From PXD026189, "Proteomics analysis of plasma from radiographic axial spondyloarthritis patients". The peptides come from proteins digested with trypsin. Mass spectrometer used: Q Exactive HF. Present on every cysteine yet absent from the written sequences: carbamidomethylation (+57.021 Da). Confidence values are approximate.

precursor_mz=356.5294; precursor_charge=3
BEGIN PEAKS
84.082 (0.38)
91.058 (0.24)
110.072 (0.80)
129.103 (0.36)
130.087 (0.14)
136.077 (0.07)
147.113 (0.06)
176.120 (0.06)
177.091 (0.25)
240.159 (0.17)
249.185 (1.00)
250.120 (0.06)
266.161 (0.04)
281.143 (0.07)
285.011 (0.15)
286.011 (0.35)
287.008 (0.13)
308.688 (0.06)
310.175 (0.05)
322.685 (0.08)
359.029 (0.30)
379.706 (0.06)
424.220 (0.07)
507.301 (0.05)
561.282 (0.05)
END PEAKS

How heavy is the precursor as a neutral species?
1066.566 Da, obtained as 3 × (m/z − 1.00728).

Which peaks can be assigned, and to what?
mz,ion
147.113,y1
310.175,y2
424.220,y3
561.282,y4
281.143,y4++
266.161,b2
507.301,b5
322.685,b6++
379.706,b7++
129.103,y1-H2O
130.087,y1-NH3
84.082,imm(K-NH3)
110.072,imm(H)
136.077,imm(Y)

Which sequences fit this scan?
HKGALHNYK [confident]

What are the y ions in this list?
y1, y2, y3 and y4.

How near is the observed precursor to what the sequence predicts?
The m/z calculates to 356.5297, so the error is -0.8 ppm.

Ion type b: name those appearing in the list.
b2, b5, b6 and b7.

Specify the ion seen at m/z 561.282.
What appears at m/z 561.282 is y4, namely the last 4 residues (HNYK), charge 1+.